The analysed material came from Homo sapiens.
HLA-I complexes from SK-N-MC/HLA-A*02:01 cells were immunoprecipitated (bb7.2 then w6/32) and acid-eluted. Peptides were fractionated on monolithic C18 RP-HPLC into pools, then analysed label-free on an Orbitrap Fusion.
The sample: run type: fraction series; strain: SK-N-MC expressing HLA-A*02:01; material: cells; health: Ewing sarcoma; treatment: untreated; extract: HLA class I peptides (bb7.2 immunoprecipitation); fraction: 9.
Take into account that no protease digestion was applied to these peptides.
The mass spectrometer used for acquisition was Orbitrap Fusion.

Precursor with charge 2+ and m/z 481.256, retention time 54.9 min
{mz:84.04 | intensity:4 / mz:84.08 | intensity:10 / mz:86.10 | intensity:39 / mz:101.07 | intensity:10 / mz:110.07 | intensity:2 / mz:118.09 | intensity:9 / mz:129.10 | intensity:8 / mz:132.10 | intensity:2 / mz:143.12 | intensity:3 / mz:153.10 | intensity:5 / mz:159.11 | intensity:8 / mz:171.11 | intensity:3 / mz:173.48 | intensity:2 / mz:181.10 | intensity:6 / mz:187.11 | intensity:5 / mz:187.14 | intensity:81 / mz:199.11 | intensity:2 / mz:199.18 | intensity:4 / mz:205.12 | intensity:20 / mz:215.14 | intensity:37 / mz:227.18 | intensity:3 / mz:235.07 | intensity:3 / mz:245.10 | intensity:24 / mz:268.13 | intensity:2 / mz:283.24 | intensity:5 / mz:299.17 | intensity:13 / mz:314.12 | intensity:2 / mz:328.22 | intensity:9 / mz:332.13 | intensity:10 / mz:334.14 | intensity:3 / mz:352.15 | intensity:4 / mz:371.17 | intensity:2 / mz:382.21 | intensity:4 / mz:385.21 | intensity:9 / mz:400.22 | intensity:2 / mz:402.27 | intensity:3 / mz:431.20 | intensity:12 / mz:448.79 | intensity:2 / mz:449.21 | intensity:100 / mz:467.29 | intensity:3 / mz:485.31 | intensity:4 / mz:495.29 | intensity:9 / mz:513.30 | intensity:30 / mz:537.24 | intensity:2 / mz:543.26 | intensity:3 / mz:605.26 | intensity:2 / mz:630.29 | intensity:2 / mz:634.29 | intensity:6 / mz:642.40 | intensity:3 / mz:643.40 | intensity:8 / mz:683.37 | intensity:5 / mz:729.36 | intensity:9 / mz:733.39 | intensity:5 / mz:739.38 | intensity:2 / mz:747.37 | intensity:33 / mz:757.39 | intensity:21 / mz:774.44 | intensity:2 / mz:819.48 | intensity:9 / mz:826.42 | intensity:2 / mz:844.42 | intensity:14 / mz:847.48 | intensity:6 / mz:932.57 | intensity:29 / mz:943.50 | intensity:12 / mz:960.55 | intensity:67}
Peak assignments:
y1 +V	118.09
y2 +S	205.12
y3 +M[Oxidation]	352.15
y4 +P	449.21
y6 +GQ	634.29
y7 +I	747.37
b2 +TI	215.14
b3 +I	328.22
b5 +GQ	513.30
b7 +PM[Oxidation]	757.39
b8 +S	844.42
y2-H2O	187.11
y3-H2O	334.14
y4-CH4SO	385.21
y4-H2O	431.20
y7-CH4SO	683.37
y7-H2O	729.36
b5-H2O	495.29
b7-H2O	739.38
b8-H2O	826.42
a2	187.14
a5	485.31
IG-CO internal	143.12
IG internal	171.11
II-CO internal	199.18
II internal	227.18
M[Oxidation]S internal	235.07
PM[Oxidation] internal	245.10
IGQ internal	299.17
PM[Oxidation]S-H2O internal	314.12
PM[Oxidation]S internal	332.13
imm. Q-NH3	84.04
imm. L/I	86.10
imm. Q	101.07
Leading candidate: TIIGQPM[Oxidation]SV
How sure: confident, 99%
Runners-up: nothing close
Elemental formula: C41H72N10O14S; Matched intensity: 71%; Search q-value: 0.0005; Protein match: Tripartite motif-containing protein 2 (TRIM2, Q9C040); Observed mass: 960.497 Da; Order taken from the database: T1-I2, G4-Q5